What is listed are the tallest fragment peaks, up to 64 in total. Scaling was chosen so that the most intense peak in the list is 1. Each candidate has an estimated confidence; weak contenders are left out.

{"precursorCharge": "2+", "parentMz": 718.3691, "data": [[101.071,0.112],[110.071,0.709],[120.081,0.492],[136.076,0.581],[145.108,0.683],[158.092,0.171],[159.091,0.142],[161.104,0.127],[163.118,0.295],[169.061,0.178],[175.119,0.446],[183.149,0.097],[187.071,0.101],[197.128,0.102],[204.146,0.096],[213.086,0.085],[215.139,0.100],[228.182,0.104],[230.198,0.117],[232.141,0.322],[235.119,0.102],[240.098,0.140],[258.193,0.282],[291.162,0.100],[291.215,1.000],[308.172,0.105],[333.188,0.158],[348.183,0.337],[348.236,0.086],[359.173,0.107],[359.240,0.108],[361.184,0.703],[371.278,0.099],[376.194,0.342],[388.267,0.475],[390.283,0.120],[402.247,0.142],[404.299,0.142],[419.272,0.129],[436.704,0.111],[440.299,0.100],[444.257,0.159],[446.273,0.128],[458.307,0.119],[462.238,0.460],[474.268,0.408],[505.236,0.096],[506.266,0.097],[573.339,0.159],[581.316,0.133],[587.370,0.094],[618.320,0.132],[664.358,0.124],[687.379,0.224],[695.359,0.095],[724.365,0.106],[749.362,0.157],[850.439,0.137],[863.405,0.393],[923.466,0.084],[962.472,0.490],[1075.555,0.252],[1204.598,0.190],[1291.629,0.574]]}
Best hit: [+144.1021]-SEIVNMLEGSGR
ID confidence: 0.99
Competing matches: -
Molecular formula: C56[13C]3H102N17[15N]O21S; Monoisotopic mass: 1434.7259 Da; Error: -1.5 ppm; Intensity explained: 38%; Bonds covered: 10 of 11; Measured neutral mass: 1434.724 Da
Matched peaks: 175.12 -> y1, 376.19 -> y4, 505.24 -> y5, 618.32 -> y6, 749.36 -> y7, 863.41 -> y8, 962.47 -> y9, 1075.56 -> y10, 232.14 -> b1, 361.18 -> b2, 474.27 -> b3, 573.34 -> b4, 687.38 -> b5, 1204.60 -> b10, 158.09 -> y1-NH3, 204.15 -> a1, 333.19 -> a2, 446.27 -> a3, 359.17 -> internal-NML, 145.11 -> tag ion

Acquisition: Sample origin: Mus musculus. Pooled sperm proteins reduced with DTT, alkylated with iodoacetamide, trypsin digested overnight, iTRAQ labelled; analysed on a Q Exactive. Enzymatic digestion was performed using trypsin. Measured on Q Exactive.